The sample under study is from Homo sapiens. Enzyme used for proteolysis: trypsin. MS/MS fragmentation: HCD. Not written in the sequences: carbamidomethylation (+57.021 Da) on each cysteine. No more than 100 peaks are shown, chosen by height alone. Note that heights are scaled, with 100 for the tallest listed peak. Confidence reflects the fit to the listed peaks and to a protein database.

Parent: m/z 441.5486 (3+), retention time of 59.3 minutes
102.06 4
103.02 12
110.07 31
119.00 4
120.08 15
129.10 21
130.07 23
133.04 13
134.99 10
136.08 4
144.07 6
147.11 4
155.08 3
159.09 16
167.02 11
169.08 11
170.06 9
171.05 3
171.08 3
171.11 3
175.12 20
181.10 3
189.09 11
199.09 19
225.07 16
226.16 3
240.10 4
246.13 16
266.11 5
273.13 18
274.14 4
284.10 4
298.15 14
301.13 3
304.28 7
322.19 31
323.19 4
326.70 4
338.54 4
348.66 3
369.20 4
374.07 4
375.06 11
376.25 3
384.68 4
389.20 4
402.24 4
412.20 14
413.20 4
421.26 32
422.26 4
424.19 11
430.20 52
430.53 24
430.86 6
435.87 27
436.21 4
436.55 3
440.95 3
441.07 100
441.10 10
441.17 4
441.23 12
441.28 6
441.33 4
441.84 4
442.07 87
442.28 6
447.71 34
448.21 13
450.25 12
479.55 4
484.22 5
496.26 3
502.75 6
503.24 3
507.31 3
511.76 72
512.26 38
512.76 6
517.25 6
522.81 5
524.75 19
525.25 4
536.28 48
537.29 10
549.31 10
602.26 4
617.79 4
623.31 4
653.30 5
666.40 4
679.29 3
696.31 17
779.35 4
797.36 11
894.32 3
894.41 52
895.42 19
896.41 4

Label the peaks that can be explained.
511.76 (y8++), 894.41 (y7+), 536.28 (y4+), 512.26 (y8++ isotope), 447.71 (y7++), 421.26 (y3+), 322.19 (y2+), 435.87 (prec-NH3+++), 175.12 (y1+), 895.42 (y7+ isotope), 273.13 (a2+), 696.31 (y5+), 159.09 (imm. W), 120.08 (imm. F), 412.20 (b3-NH3+), 133.04 (imm. C(cam)), 448.21 (y7++ isotope), 797.36 (y6+), 537.29 (y4+ isotope), 502.75 (y8-H2O++), 512.76 (y8++ 2nd isotope), 274.14 (a2+ isotope), 436.21 (prec-NH3+++ isotope), 413.20 (b3-NH3+ isotope), 779.35 (y6-H2O+), 284.10 (b2-NH3+), 422.26 (y3+ isotope), 323.19 (y2+ isotope), 226.16 (int. KP), 301.13 (b2+), 348.66 (y5++), 679.29 (y5-NH3+), 503.24 (y8-NH3++), 436.55 (prec-NH3+++ 2nd isotope)

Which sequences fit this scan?
NWKPTCDVFR
Confidence: confident, 99%
Also possible: none in contention

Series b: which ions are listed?
b2.

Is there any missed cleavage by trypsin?
No site was missed.